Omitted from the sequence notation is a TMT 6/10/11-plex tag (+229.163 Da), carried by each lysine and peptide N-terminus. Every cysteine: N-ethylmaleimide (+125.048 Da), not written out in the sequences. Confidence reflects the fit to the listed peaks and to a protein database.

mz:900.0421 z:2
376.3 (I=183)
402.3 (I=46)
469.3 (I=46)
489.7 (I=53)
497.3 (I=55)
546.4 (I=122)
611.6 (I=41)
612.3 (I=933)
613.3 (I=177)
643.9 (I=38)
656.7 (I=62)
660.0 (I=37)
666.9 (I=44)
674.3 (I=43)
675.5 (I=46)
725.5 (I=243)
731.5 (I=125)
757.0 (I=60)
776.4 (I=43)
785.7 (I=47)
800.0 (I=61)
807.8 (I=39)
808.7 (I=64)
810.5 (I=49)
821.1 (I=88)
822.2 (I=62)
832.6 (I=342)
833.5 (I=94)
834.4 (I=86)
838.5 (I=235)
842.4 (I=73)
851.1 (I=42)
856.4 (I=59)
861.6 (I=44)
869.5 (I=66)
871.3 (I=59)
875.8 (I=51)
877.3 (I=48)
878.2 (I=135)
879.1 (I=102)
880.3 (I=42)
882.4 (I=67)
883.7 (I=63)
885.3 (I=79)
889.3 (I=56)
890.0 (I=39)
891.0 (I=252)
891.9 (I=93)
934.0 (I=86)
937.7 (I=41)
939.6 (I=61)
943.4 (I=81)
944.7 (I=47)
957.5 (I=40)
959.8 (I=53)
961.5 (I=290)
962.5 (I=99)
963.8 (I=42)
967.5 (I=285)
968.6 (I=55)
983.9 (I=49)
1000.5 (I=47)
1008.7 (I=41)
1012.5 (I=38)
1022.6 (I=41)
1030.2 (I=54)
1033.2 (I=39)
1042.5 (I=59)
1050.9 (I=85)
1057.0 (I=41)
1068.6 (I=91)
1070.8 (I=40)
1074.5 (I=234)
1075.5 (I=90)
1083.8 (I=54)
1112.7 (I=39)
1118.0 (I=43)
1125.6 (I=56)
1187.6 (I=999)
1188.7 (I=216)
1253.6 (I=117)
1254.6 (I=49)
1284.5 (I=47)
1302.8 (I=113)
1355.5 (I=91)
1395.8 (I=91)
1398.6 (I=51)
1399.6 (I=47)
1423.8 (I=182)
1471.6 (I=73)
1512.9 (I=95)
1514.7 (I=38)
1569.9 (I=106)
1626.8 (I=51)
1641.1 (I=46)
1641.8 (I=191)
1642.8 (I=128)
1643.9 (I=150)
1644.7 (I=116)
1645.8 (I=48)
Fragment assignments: y1 at 376.3, y3 at 546.4, y4 at 674.3, y5 at 731.5, y6 at 832.6, y7 at 961.5, y8 at 1074.5, y9 at 1187.6, y10 at 1302.8, y12 at 1512.9, b3 at 497.3, b4 at 612.3, b5 at 725.5, b6 at 838.5, b7 at 967.5, b8 at 1068.6, b9 at 1125.6, b10 at 1253.6, b12 at 1423.8, a3 at 469.3, a12 at 1395.8, parent-H2O++ at 891.0, b4 iso1 at 613.3, y6 iso1 at 833.5, y7 iso1 at 962.5, b7 iso1 at 968.6, y8 iso1 at 1075.5, y9 iso1 at 1188.7, b10 iso1 at 1254.6
ID: GPLDLIETGQGLK - 99%
Molecular formula: C75[13C]8H141N17[15N]2O24
Matched intensity: 57%
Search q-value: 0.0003
Protein: Pleckstrin homology-like domain family B member 1 (Phldb1, Q6PDH0)
Protein positions: 22-34
Observed mass: 1798.070 Da

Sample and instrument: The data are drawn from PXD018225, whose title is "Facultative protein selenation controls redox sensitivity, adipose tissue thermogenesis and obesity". The sample comes from Mus musculus. The enzyme used for digestion was trypsin. Peptides were fragmented with CID and the spectra were recorded on LTQ Orbitrap Velos. Fragment masses are of low resolution, good to about 0.5 m/z.